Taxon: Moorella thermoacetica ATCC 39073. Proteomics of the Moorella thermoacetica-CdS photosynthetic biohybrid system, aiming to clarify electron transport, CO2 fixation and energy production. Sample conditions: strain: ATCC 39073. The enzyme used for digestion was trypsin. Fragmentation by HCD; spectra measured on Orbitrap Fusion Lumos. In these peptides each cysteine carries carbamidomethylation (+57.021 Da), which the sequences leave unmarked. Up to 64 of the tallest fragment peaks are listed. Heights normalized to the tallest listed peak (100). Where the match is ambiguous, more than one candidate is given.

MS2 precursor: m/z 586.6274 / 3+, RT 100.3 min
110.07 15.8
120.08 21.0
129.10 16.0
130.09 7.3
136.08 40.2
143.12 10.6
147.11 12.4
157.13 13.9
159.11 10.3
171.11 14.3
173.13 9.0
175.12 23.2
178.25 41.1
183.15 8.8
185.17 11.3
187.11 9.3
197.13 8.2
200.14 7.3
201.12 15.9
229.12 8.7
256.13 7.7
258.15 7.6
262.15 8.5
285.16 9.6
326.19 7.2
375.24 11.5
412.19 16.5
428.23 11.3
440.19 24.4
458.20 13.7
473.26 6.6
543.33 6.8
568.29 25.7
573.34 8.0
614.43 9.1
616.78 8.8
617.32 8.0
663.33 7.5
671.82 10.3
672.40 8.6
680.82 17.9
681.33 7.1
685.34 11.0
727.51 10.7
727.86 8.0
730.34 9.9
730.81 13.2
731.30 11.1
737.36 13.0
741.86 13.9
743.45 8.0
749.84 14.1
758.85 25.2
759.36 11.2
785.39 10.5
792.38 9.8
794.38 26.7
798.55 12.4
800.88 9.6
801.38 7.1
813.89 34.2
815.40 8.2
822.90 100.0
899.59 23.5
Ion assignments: y1 at 147.11, y12^2 at 680.82, y13^2 at 737.36, y14^2 at 794.38, y15^2 at 822.90, b2 at 171.11, b3 at 285.16, y1-H2O at 129.10, y1-NH3 at 130.09, y2-H2O at 258.15, y12-H2O^2 at 671.82, y15-H2O^2 at 813.89, a2 at 143.12, F immonium at 120.08
Match: LGNITVALSLEGFEEK plus a calcium ion in place of two protons (+37.947 Da), site not determined
How sure: very low
Other contenders: none close
Measured neutral mass: 1756.860 Da